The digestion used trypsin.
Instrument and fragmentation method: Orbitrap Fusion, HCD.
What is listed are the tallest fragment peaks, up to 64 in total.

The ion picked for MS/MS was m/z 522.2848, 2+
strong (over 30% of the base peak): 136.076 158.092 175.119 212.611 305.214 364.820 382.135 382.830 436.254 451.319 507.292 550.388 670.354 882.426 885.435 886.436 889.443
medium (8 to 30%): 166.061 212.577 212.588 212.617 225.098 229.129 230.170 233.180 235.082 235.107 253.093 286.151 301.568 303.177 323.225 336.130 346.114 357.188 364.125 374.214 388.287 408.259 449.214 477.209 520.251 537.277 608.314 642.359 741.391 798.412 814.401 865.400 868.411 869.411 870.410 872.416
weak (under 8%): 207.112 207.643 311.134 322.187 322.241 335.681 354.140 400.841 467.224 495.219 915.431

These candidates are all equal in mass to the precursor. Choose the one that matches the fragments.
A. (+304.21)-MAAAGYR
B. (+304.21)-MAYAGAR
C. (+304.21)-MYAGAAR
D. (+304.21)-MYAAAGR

Candidate B.

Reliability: 0.99
Fragment matches: 175.12 y1 +R, 303.18 y3 +GA, 374.21 y4 +A, 537.28 y5 +Y, 608.31 y6 +A, 436.25 b1 +(+304.21)-M, 507.29 b2 +A, 670.35 b3 +Y, 741.39 b4 +A, 798.41 b5 +G, 158.09 y1-NH3, 229.13 y2-NH3, 286.15 y3-NH3, 357.19 y4-NH3, 520.25 y5-NH3, 408.26 a1, 642.36 a3, 136.08 imm(Y), 305.21 tag ion